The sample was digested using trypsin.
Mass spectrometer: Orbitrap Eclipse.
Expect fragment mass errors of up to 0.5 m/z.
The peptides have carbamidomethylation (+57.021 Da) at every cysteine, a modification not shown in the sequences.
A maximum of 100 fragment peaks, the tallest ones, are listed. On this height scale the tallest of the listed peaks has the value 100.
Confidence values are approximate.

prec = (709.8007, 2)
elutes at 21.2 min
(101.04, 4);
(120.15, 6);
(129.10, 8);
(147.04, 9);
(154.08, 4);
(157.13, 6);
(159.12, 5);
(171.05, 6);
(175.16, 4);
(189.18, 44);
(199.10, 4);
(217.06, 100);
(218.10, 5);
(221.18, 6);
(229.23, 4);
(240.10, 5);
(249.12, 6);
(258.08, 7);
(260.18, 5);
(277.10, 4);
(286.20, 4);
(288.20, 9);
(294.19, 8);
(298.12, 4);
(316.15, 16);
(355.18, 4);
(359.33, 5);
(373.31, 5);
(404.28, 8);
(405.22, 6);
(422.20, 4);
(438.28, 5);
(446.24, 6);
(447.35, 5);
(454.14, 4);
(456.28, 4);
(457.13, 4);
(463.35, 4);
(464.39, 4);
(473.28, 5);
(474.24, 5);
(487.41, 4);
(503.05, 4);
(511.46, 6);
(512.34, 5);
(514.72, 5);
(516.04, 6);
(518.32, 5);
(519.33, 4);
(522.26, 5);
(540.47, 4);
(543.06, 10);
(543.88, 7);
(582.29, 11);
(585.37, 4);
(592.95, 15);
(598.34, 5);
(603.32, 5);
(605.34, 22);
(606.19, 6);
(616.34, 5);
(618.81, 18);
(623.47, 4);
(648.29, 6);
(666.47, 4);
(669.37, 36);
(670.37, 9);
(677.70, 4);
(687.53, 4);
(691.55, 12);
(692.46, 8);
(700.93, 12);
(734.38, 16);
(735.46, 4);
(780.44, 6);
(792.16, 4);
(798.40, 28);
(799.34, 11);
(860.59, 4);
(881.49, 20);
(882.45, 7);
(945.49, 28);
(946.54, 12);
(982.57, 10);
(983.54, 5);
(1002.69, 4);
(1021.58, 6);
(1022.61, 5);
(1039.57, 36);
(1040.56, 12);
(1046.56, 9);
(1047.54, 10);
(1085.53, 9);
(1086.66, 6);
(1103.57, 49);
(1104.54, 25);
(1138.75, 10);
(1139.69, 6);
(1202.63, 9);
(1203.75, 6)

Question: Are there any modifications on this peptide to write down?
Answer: Yes, modified as follows: oxidation on M11.

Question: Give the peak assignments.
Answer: 120.15 (F immonium), 189.18 (a2), 199.10 (b2-H2O), 217.06 (b2), 288.20 (a3), 294.19 (y2), 316.15 (b3), 355.18 (b4-H2O), 373.31 (b4), 404.28 (y3-H2O), 422.20 (y3), 446.24 (a5), 456.28 (b5-H2O), 473.28 (y7++), 474.24 (b5), 582.29 (y4), 592.95 (y10-H2O++), 603.32 (b6-H2O), 669.37 (y5), 670.37 (y5 M+1), 700.93 (prec-H2O++), 780.44 (y6-H2O), 798.40 (y6), 799.34 (y6 M+1), 945.49 (y7), 946.54 (y7 M+1), 1046.56 (y8), 1085.53 (y9-H2O), 1086.66 (y9-H2O M+1), 1103.57 (y9), 1104.54 (y9 M+1), 1202.63 (y10), 1203.75 (y10 M+1)

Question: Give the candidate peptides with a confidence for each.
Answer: SEVGTFESCQM[+15.9949]K
Estimated confidence: secure, 99%

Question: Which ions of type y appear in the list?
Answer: y2, y3, y4, y5, y6, y7, y8, y9 and y10.

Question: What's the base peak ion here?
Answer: Identity of m/z 217.06: b2 - the first 2 residues (SE), charge 1+.